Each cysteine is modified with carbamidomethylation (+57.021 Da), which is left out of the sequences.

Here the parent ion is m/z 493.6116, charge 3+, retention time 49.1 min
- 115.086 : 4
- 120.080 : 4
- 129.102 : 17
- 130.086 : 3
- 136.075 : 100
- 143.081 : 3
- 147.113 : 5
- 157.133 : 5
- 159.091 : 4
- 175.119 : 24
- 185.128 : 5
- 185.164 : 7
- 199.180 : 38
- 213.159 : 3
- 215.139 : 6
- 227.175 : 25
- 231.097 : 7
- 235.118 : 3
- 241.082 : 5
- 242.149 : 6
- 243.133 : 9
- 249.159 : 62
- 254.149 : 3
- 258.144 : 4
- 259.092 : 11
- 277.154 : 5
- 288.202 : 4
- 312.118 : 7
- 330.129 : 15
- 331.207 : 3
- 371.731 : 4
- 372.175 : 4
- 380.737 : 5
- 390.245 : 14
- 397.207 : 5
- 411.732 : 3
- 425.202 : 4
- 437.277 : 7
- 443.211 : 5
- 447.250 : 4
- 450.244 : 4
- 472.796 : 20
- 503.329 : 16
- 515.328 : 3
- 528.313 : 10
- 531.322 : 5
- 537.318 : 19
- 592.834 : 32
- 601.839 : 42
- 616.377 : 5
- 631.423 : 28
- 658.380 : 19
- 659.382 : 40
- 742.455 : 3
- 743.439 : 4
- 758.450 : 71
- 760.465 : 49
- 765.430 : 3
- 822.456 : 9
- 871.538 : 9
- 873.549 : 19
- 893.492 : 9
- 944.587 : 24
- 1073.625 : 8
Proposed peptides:
1. YIEEAIEKLSKR, 0.99
Modified residues: none
Formula: C66H111N17O21
Precursor error: -0.7 ppm
Intensity explained: 66%
Bonds covered: 10 of 11
Protein's organism: Homo sapiens
Precursor neutral mass: 1477.813 Da
Peak annotations: 136.075 -> immonium Y | 157.133 -> AI-CO internal | 175.119 -> y1 | 185.128 -> AI internal | 215.139 -> IE-CO internal | 231.097 -> EE-CO internal | 241.082 -> EE-H2O internal | 243.133 -> IE internal | 249.159 -> a2 | 258.144 -> EK internal | 259.092 -> EE internal | 277.154 -> b2 | 312.118 -> EEA-H2O internal | 330.129 -> EEA internal | 371.731 -> y6-H2O(2+) | 372.175 -> IEE internal | 380.737 -> y6(2+) | 390.245 -> y3 | 437.277 -> y7(2+) | 443.211 -> IEEA internal | 472.796 -> y8(2+) | 503.329 -> y4 | 528.313 -> y9-H2O(2+) | 537.318 -> y9(2+) | 592.834 -> y10-H2O(2+) | 601.839 -> y10(2+) | 631.423 -> y5 | 658.380 -> y11(2+) | 742.455 -> y6-H2O | 743.439 -> y6-NH3 | 760.465 -> y6 | 873.549 -> y7 | 944.587 -> y8 | 1073.625 -> y9

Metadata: The specimen is from Homo sapiens. Sample details: clinical group: histologically normal; time: adult; material: frontal cortex; extract: basic reversed-phase peptide fractionation; method: basic reversed-phase fractionation, LTQ Orbitrap Elite; fraction: 05. The sample was digested using trypsin. The technique used to fragment the peptides was HCD.